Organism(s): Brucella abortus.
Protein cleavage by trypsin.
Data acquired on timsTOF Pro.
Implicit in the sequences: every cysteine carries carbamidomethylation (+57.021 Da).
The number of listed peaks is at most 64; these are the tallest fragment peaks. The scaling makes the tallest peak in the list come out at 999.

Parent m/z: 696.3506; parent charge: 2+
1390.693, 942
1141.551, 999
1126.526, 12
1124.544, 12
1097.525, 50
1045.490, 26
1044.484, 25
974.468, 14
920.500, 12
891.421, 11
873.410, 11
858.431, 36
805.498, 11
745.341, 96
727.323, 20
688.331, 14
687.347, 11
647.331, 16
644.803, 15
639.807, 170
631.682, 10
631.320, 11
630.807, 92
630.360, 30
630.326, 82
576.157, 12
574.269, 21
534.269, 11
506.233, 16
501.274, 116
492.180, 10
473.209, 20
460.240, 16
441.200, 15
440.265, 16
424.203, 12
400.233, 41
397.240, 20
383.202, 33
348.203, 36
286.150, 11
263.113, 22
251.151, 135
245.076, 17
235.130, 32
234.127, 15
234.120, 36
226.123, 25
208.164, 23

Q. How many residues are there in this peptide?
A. 12 amino acid residues.

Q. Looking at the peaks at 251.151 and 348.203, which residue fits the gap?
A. The observed gap, 97.052, agrees with the residue mass of proline (P), 97.053.

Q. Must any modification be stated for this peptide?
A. None to report.

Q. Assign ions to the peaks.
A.
400.233  y(3)
501.274  y(4)
630.326  y(5)
745.341  y(6)
858.431  y(7)
1044.484  y(9)
1141.551  y(10)
639.807  y(11)^2+
251.151  b(2)
348.203  b(3)
534.269  b(5)
891.421  b(8)
286.150  y(2)-17
383.202  y(3)-17
727.323  y(6)-18
1124.544  y(10)-17
630.807  y(11)-18^2+
873.410  b(8)-18
974.468  b(9)-18
687.347  prec-18^2+
245.076  DE internal
1045.490  y(9) iso1

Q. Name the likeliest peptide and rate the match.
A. IHPADIDETPQR
Probability correct: 99%
Not ruled out: -

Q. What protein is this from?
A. dTTP/UTP pyrophosphatase (BruAb1_0276, Q57FA3), residues 30 to 41.

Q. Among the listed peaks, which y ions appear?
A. y3, y4, y5, y6, y7, y9, y10 and y11.